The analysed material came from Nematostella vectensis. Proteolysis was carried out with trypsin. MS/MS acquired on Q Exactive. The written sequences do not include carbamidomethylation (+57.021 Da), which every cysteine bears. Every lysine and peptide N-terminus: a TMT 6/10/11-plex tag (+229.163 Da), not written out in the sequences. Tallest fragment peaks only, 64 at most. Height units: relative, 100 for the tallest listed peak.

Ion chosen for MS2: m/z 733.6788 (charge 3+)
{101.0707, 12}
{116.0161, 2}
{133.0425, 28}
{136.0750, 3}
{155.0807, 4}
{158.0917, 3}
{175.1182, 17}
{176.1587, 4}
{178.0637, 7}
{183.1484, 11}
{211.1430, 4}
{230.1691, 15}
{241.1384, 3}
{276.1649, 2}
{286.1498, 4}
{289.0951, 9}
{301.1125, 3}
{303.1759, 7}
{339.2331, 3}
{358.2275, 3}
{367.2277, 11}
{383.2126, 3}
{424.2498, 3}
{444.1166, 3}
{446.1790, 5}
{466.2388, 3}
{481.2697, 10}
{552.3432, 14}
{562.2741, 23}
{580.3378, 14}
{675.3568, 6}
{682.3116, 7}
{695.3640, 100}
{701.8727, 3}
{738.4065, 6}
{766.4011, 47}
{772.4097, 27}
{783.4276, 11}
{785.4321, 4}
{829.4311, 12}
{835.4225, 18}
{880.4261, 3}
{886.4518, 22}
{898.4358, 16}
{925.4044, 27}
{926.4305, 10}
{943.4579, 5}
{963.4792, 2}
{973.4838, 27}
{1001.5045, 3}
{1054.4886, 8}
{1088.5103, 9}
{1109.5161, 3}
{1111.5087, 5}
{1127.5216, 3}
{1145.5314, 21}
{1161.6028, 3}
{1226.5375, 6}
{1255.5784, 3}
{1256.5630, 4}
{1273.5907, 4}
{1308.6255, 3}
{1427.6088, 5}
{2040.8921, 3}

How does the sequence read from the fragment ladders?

The precursor is at m/z 733.6788, its charge is 3+, and its neutral mass is 2198.015 Da.

In the y series, reading runs from the C-terminus and begins at water plus a proton (19.018):
y1 175.1182: +156.1004 = R
y2 303.1759: +128.0577 = Q
y4 562.2741: +259.0982 = possibly C(+57.02) + V, or M + Q
y5 675.3568: +113.0827 = L/I
y6 772.4097: +97.0529 = P
y7 829.4311: +57.0214 = G
y8 886.4518: +57.0207 = G
y9 973.4838: +87.0320 = S
y10 1088.5103: +115.0265 = D
y11 1145.5314: +57.0211 = G
y12 1273.5907: +128.0593 = Q
Last y ion to whole peptide (MH+): 925.43 = a stretch of undetermined residues

b series from the N-terminal end, starting value H+ (1.007):
b1 367.2277: +366.2204 = H with the terminal +229.16
b2 424.2498: +57.0221 = G
b3 481.2697: +57.0199 = G
b4 580.3378: +99.0681 = V
b5 695.3640: +115.0262 = D
b6 766.4011: +71.0371 = A
b7 926.4305: +160.0294 = C(+57.02)
b8 1054.4886: +128.0581 = Q
b9 1111.5087: +57.0201 = G
b10 1226.5375: +115.0288 = D
b? 1427.6088: +201.0713 = possibly N + S

Putting the steps together: HGGVDACQGDSGGPL[259.0982 Da]QR. This is not a full sequence. Mass does not tell L from I, so L stands for either.

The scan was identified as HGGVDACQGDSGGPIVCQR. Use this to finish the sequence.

259.0982 Da is VC(+57.02), whose residues add up to 259.099.
Whole peptide: calculated 2198.016 Da, measured 2198.015.

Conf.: 99%
Labelled peaks:
695.36,b(5)
766.40,b(6)
133.04,imm C(cam)
772.41,y(6)
973.48,y(9)
562.27,y(4)
886.45,y(8)
1145.53,y(11)
175.12,y(1)
898.44,a(7)
230.17,cleaved tag
580.34,b(4)
552.34,a(4)
829.43,y(7)
101.07,imm Q
183.15,int. PI-CO
367.23,b(1)
926.43,b(7)
481.27,b(3)
1088.51,y(10)
289.10,int. CQ
1054.49,b(8)
303.18,y(2)
675.36,y(5)
738.41,a(6)
1226.54,b(10)
446.18,y(3)-NH3
1427.61,b(13)
1111.51,b(9)
155.08,int. GP
286.15,y(2)-NH3
1256.56,y(12)-NH3
1273.59,y(12)
211.14,int. PI
1255.58,y(12)-H2O
158.09,y(1)-NH3
424.25,b(2)
1127.52,y(11)-H2O
301.11,int. QGD
241.14,b(3)++
339.23,a(1)